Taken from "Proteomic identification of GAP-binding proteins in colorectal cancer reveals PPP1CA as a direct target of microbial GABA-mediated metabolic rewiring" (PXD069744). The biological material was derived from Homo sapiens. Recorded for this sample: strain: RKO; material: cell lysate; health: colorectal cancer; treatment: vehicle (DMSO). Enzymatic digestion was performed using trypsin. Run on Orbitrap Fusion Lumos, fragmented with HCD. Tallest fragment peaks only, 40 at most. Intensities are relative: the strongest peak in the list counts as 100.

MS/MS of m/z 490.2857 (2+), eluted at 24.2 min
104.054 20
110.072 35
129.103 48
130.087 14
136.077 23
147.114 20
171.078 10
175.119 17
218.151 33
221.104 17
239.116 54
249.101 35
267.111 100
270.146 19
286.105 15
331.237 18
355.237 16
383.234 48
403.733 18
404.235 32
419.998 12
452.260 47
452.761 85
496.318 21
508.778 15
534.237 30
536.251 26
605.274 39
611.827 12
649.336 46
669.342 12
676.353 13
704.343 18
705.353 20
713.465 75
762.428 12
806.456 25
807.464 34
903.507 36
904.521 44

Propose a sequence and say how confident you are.
HQ[Deamidated]PTAIIAK, 0.98

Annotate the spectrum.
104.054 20 ?
110.072 35 immonium H
129.103 48 y(1)-H2O
130.087 14 y(1)-NH3
136.077 23 ?
147.114 20 y(1)
171.078 10 ?
175.119 17 ?
218.151 33 y(2)
221.104 17 ?
239.116 54 a(2)
249.101 35 b(2)-H2O
267.111 100 b(2)
270.146 19 int PTA
286.105 15 ?
331.237 18 y(3)
355.237 16 ?
383.234 48 int PTAI
403.733 18 ?
404.235 32 ?
419.998 12 ?
452.260 47 ?
452.761 85 ?
496.318 21 int PTAII
508.778 15 ?
534.237 30 ?
536.251 26 b(5)
605.274 39 ?
611.827 12 ?
649.336 46 b(6)
669.342 12 ?
676.353 13 ?
704.343 18 ?
705.353 20 ?
713.465 75 y(7)
762.428 12 b(7)
806.456 25 ?
807.464 34 ?
903.507 36 ?
904.521 44 ?

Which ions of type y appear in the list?
y1, y2, y3 and y7.

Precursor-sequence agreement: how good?
m/z (calc) = 490.2822; error = +7.2 ppm.

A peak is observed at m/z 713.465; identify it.
m/z 713.465, ion y(7), the last 7 residues (PTAIIAK), charge 1+.

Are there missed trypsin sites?
No missed cleavages.